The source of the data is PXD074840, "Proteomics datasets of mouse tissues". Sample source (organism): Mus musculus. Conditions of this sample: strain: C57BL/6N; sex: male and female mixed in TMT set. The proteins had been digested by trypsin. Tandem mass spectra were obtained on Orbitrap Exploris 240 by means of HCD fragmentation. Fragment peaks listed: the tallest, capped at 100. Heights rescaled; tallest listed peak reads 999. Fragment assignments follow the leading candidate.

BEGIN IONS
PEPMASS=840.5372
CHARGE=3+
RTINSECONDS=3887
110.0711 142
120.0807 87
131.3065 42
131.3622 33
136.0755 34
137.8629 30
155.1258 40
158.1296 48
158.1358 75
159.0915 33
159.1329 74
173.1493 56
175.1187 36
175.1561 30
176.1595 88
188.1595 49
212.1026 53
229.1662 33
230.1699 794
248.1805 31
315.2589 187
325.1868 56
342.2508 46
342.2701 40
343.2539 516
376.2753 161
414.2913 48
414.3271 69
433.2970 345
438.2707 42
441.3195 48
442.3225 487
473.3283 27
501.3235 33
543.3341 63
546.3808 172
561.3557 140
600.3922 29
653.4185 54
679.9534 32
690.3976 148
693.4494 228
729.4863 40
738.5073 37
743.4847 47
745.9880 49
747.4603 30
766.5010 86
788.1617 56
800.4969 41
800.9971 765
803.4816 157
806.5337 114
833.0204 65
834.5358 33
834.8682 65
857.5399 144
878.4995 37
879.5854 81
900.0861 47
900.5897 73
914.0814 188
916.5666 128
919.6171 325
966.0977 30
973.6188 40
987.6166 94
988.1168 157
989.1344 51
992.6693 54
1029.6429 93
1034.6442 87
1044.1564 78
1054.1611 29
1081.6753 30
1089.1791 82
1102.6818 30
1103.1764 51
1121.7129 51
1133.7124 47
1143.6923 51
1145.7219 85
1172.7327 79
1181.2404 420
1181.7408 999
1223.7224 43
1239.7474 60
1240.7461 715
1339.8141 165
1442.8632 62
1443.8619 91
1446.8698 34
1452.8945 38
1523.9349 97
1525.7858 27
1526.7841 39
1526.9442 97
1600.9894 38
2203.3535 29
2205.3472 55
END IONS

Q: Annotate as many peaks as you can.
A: y1 (376.28); y2 (433.30); y3 (546.38); y4 (693.45); y5 (806.53); y6 (919.62); y7 (1034.64); y8 (1133.71); y9(2+) (745.99); y11(2+) (989.13); y13(2+) (1089.18); b1 (343.25); b2 (414.29); b3 (543.33); b4 (900.59); b5 (1029.64); b7(2+) (743.48); b8 (1600.99); b8(2+) (801.00); b9(2+) (857.54); b10(2+) (914.08); b11(2+) (987.62); b12(2+) (1044.16); a1 (315.26); p-18(3+) (834.54); p-17(3+) (834.87); imm. F (120.08); cleaved tag (230.17); b11(2+) isotope (988.12)

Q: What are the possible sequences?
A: [TMT6plex]-LAEK[TMT6plex]EK[TMT6plex]VDLLFLGK[TMT6plex], 99%
Looks chimeric with: [TMT6plex]-IVPNILLEQGK[TMT6plex]/2 at m/z 841.53, with b2 (442.32); y3 (561.36); b4 (653.42); y4 (690.40); b5 (766.50); y5 (803.48); b6 (879.59); y6 (916.57); b7 (992.67); b8 (1121.71); y8 (1143.69); y9 (1240.75); y10 (1339.81)